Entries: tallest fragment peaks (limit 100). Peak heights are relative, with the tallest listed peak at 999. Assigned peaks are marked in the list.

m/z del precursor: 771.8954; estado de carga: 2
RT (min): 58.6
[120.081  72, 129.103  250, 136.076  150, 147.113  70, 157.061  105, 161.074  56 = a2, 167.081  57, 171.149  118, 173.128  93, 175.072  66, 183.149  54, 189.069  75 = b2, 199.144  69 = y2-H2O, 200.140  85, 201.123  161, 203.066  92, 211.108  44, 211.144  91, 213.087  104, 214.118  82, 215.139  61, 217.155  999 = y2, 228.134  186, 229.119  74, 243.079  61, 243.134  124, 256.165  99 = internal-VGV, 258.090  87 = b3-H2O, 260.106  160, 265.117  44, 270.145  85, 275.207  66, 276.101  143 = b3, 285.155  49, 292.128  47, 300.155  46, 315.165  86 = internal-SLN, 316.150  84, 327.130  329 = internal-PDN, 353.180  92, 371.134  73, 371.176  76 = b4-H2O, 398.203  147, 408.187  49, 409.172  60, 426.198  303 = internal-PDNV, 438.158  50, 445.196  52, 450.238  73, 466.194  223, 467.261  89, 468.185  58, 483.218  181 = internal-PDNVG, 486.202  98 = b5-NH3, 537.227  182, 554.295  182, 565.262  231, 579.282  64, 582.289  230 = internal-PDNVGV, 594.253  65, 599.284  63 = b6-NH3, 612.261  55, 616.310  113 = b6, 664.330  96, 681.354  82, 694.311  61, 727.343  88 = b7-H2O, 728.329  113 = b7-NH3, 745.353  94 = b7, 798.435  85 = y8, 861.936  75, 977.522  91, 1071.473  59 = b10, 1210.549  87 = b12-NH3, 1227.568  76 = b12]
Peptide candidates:
1. GMSLNLEPDNVGVVV | confident, 99%
Modified residues: none
Calculated mass: 1541.7759 Da
Bond coverage: 7 of 14
From protein: ATP synthase F(1) complex subunit alpha, mitochondrial (Atp5f1a, Q03265)
Location: 104-118
Organism: Mus musculus
Precursor neutral mass: 1541.776 Da
Residues whose order the peaks leave open: G1-M2, L4-L6, P8-N10, V11-G12

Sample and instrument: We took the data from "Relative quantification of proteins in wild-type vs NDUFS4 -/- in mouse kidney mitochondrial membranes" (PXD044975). Sample: Mus musculus. Recorded for this sample: material: kidney mitochondrial membranes; genotype: Ndufs4 knockout (-/-); health: Leigh syndrome model; time: age 4-5 weeks. Protein cleavage by trypsin. Precursors were fragmented using HCD; instrument: Q Exactive HF.